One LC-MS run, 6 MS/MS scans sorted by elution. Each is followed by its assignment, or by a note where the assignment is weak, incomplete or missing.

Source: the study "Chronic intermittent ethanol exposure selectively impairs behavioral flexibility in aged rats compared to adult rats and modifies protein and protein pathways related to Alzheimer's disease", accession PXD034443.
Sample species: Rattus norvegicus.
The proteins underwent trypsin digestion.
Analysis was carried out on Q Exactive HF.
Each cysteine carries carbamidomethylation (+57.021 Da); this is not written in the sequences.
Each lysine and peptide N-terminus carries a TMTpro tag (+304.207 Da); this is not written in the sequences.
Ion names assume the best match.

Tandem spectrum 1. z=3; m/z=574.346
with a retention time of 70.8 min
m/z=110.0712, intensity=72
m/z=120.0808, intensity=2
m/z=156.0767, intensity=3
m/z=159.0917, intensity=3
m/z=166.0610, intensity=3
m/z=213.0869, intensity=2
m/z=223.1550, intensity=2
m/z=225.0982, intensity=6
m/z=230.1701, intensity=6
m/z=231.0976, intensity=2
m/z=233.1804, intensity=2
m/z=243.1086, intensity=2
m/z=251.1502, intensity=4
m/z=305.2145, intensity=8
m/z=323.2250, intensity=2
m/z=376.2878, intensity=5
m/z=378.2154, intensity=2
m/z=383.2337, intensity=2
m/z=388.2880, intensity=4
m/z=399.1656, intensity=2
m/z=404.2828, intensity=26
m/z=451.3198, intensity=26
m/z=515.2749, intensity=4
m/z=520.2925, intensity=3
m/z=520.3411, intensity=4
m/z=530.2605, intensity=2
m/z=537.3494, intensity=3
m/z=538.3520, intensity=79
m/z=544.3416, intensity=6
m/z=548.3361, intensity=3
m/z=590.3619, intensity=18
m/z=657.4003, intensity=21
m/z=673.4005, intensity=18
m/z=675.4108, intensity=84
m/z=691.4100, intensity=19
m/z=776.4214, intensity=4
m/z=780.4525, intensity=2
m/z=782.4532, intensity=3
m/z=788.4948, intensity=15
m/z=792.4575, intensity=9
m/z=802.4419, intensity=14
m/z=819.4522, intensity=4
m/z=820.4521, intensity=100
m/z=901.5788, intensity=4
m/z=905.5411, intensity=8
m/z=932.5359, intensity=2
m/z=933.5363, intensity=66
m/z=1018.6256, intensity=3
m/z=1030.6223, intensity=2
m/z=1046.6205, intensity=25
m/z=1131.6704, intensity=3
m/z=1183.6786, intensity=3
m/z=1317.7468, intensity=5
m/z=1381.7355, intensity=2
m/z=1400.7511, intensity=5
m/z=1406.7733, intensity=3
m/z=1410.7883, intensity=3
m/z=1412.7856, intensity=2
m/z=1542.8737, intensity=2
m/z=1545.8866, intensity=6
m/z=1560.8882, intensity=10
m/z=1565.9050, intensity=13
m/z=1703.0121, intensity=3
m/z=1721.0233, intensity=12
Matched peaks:
- 451.3198: y1
- 538.3520: y2
- 675.4108: y3
- 788.4948: y4
- 901.5788: y5
- 1030.6223: y6
- 1131.6704: y7
- 1317.7468: y8
- 404.2828: b1
- 590.3619: b2
- 691.4100: b3
- 820.4521: b4
- 933.5363: b5
- 1046.6205: b6
- 1183.6786: b7
- 520.3411: y2-H2O
- 657.4003: y3-H2O
- 673.4005: b3-H2O
- 802.4419: b4-H2O
- 376.2878: a1
- 792.4575: a4
- 905.5411: a5
- 1018.6256: a6
- 1721.0233: prec
- 213.0869: internal TE-H2O
- 223.1550: internal IH-CO
- 225.0982: internal HS
- 231.0976: internal TE
- 251.1502: internal IH
- 530.2605: internal WTEL
- 110.0712: H immonium
- 159.0917: W immonium
- 305.2145: tag ion
ID: VWTELIHSK [99%]
Order not fixed by the main ion series: none

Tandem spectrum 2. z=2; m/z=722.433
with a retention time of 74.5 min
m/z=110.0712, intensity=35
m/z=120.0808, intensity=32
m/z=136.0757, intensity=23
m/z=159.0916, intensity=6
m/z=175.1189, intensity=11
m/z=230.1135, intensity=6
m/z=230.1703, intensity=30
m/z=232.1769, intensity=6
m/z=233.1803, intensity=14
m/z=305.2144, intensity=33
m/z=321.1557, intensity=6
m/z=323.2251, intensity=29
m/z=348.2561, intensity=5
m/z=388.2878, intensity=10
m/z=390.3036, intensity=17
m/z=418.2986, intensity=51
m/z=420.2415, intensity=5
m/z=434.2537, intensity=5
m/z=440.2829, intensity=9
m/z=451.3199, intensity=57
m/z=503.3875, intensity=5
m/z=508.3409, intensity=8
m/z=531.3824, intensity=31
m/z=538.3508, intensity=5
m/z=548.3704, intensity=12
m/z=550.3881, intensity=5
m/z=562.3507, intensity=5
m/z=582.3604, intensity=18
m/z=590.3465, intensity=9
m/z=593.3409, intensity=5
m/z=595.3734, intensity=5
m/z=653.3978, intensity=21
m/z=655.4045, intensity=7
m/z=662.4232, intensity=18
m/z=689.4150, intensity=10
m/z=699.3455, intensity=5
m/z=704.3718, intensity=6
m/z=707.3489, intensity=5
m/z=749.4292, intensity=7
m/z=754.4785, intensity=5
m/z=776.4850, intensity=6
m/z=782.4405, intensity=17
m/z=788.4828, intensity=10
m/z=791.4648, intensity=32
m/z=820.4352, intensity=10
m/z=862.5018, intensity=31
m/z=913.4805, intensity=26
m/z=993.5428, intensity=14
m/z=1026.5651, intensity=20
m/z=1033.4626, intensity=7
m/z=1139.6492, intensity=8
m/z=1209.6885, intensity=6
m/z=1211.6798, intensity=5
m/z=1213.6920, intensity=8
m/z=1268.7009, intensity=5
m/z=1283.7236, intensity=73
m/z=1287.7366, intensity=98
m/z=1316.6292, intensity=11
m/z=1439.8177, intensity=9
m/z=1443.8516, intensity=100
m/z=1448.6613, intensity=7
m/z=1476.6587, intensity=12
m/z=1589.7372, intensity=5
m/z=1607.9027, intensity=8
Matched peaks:
- 451.3199: y1
- 582.3604: y2
- 653.3978: y3
- 782.4405: y4
- 913.4805: y5
- 1026.5651: y6
- 418.2986: b1
- 531.3824: b2
- 662.4232: b3
- 791.4648: b4
- 862.5018: b5
- 993.5428: b6
- 390.3036: a1
- 503.3875: a2
- 1443.8516: prec
- 305.2144: tag ion
ID: LLMEAMK [50%] or LIMEAMK [50%]
The I/L forms fit the peaks equally well.

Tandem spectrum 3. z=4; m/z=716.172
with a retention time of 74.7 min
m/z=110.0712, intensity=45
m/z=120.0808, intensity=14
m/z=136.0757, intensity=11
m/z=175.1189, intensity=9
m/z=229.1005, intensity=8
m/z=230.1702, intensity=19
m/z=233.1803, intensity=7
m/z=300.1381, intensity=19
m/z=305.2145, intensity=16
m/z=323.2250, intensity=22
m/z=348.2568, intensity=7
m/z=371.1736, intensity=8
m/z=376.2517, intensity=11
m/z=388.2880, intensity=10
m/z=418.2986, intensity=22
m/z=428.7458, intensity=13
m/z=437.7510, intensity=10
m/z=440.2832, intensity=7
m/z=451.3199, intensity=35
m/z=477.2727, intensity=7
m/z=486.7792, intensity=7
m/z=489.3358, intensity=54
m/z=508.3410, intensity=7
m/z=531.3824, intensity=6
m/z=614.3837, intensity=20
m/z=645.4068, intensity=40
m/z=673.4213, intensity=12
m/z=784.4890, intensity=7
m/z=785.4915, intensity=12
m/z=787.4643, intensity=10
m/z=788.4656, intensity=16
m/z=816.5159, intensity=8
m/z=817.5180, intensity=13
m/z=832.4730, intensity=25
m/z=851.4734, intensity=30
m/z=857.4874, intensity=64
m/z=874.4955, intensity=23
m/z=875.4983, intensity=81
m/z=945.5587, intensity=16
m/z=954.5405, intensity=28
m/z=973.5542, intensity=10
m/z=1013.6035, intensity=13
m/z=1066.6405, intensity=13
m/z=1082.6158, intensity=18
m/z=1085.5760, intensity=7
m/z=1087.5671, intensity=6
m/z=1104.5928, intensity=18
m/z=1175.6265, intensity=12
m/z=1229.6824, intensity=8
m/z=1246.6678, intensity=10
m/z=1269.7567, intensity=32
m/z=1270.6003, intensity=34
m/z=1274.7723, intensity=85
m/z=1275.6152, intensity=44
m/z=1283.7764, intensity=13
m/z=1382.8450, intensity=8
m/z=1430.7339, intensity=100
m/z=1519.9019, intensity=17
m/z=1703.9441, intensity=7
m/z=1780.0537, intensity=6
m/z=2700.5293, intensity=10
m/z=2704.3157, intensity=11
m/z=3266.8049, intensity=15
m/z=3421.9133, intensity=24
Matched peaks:
- 175.1189: y1
- 851.4734: y8
- 1283.7764: y9
- 1382.8450: y10
- 1519.9019: y11
- 1780.0537: y13
- 418.2986: b1
- 832.4730: b5
- 945.5587: b6
- 1082.6158: b7
- 1229.6824: b8
- 110.0712: H immonium
- 120.0808: F immonium
- 305.2145: tag ion
ID: IEGLDIHFIHVKPPQLPSGR [99%]
Protein match: Epoxide hydrolase 1 (Ephx1, P07687)
Order not fixed by the main ion series: E2-D5, P13-G19

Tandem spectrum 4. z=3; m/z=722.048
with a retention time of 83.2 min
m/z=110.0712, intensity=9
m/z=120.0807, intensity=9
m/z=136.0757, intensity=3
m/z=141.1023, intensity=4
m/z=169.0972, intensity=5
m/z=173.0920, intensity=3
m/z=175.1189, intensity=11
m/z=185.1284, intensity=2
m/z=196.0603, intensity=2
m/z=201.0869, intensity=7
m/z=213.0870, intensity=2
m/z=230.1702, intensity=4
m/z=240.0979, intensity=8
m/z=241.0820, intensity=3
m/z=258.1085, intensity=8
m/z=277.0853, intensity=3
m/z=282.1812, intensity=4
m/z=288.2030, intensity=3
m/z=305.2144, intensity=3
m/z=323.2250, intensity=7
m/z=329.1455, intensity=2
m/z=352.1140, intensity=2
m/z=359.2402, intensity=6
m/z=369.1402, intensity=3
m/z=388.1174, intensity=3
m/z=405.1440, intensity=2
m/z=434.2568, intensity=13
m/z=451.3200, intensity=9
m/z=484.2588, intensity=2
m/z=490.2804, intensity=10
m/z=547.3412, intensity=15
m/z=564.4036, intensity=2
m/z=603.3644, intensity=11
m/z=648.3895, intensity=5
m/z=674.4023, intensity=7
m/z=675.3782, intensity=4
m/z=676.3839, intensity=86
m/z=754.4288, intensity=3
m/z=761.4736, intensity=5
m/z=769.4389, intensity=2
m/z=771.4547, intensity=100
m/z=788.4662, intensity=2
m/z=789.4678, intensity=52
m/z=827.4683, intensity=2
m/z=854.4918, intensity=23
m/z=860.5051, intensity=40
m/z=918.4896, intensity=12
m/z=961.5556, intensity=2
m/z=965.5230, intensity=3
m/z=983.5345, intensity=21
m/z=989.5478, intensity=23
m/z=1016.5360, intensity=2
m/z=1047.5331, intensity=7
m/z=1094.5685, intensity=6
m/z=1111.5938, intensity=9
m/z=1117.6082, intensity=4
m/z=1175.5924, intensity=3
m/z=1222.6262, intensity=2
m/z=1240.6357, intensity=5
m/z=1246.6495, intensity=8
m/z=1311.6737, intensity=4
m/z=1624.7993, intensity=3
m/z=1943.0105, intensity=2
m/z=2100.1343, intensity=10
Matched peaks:
- 175.1189: y1
- 288.2030: y2
- 359.2402: y3
- 490.2804: y4
- 603.3644: y5
- 674.4023: y6
- 771.4547: y7
- 918.4896: y8
- 1047.5331: y9
- 1175.5924: y10
- 434.2568: b1
- 547.3412: b2
- 676.3839: b3
- 789.4678: b4
- 860.5051: b5
- 989.5478: b6
- 1117.6082: b7
- 1246.6495: b8
- 754.4288: y7-NH3
- 854.4918: y8-CH4SO
- 983.5345: y9-CH4SO
- 1111.5938: y10-CH4SO
- 1240.6357: y11-CH4SO
- 1311.6737: y12-CH4SO
- 648.3895: a3
- 761.4736: a4
- 961.5556: a6
- 141.1023: internal PA-CO
- 169.0972: internal PA
- 173.0920: internal AE-CO
- 185.1284: internal IA
- 201.0869: internal AE
- 240.0979: internal EQ-H2O
- 258.1085: internal EQ
- 277.0853: internal EM[Oxidation]
- 282.1812: internal PAL
- 329.1455: internal AEQ
- 405.1440: internal QEM[Oxidation]
- 484.2588: internal PALMA
- 305.2144: tag ion
ID: EIEIAEQEM[Oxidation]PALMALR [99%]
Protein match: Adenosylhomocysteinase-like 2 (Ahcyl2, A0A8I6ABA9)
Order not fixed by the main ion series: none

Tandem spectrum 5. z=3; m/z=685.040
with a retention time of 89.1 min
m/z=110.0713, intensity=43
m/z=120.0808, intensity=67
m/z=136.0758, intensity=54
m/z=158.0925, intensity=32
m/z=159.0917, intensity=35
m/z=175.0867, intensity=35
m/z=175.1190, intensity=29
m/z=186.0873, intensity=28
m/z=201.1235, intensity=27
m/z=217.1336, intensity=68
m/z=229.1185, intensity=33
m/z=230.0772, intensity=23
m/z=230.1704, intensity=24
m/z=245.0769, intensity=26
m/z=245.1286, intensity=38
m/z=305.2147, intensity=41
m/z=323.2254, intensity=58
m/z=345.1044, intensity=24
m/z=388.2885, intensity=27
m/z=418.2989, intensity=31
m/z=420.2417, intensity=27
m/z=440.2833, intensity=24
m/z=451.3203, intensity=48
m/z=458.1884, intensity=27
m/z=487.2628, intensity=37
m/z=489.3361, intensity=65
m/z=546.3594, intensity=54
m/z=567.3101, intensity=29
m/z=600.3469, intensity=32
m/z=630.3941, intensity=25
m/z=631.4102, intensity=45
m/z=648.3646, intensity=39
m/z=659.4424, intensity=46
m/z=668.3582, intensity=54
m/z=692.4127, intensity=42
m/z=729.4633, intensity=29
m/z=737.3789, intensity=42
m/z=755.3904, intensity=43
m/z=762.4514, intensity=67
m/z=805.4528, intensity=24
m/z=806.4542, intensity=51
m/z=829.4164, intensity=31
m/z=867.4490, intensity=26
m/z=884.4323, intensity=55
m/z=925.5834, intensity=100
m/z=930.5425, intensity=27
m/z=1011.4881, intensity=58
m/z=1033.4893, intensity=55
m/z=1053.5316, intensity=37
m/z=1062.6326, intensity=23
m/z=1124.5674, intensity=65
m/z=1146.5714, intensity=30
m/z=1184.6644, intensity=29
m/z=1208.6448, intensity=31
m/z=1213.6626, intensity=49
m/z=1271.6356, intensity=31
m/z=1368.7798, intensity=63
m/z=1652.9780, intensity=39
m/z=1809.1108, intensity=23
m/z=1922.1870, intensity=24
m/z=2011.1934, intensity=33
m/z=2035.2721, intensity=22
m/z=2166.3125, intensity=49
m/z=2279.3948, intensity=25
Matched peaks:
- 175.1190: y1
- 487.2628: y4
- 600.3469: y5
- 829.4164: y7
- 418.2989: b1
- 631.4102: b4
- 762.4514: b5
- 158.0925: y1-NH3
- 930.5425: b7-H2O
- 136.0758: Y immonium
- 305.2147: tag ion
ID: LVGGMVSYLNDLPSQR [90%]
Protein match: Peroxisomal acyl-coenzyme A oxidase 1 (Acox1, P07872)
Order not fixed by the main ion series: V2-G4, V6-L9, N10-D11, P13-Q15

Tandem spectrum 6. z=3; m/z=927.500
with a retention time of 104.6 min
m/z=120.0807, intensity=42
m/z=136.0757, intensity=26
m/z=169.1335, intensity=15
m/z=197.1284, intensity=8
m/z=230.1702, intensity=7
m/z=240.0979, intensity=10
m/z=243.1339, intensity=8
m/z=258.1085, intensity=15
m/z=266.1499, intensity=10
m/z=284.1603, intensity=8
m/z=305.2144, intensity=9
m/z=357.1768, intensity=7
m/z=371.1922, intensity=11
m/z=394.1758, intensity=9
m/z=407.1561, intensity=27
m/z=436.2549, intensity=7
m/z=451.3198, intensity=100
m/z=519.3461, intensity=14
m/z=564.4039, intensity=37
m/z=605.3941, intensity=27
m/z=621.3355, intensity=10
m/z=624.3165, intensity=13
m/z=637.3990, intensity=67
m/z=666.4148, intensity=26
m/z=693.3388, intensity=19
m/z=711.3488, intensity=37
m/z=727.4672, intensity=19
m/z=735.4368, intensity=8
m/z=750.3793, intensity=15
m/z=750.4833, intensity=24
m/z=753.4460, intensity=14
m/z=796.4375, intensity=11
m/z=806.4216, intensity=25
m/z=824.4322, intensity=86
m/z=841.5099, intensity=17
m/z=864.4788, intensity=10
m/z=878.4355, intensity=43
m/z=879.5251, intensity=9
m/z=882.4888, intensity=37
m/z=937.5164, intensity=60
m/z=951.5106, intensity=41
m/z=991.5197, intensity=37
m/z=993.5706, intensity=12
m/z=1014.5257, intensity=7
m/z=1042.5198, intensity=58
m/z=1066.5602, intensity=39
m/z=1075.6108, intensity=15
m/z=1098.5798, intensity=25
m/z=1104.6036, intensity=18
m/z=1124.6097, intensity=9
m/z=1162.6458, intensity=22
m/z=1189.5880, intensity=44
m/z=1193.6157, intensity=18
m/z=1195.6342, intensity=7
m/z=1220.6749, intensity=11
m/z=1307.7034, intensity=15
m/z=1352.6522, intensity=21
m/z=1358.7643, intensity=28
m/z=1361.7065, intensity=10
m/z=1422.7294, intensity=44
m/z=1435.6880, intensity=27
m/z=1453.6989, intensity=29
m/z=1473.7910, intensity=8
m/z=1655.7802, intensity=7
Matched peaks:
- 451.3198: y1
- 564.4039: y2
- 727.4672: y3
- 841.5099: y4
- 1075.6108: y6
- 1162.6458: y7
- 1358.7643: y9
- 1473.7910: y10
- 436.2549: b1
- 624.3165: b3
- 711.3488: b4
- 824.4322: b5
- 937.5164: b6
- 1066.5602: b7
- 1307.7034: b9
- 1422.7294: b10
- 693.3388: b4-H2O
- 806.4216: b5-H2O
- 796.4375: a5
- 169.1335: internal PV-CO
- 197.1284: internal PV
- 240.0979: internal EQ-H2O
- 243.1339: internal IE
- 258.1085: internal EQ
- 266.1499: internal PVS-H2O
- 284.1603: internal PVS
- 357.1768: internal QLD
- 371.1922: internal IEQ
- 120.0807: F immonium
- 136.0757: Y immonium
- 305.2144: tag ion
ID: MGMSIIEQLDPVSFSNYLK [99%]
Order not fixed by the main ion series: G2-M3, Q8-L9, P11-V12, F14-S15
Apparently also in the isolation window: TIFSECFYTMAMNELWK (3+, m/z 927.13): b2 519.3461, y2 637.3990, b3 666.4148, y3 750.4833, b4 753.4460, y4 879.5251, b5 882.4888, y5 993.5706, b6 1042.5198, y6 1124.6097, b7 1189.5880, b8 1352.6522, b9 1453.6989, b11 1655.7802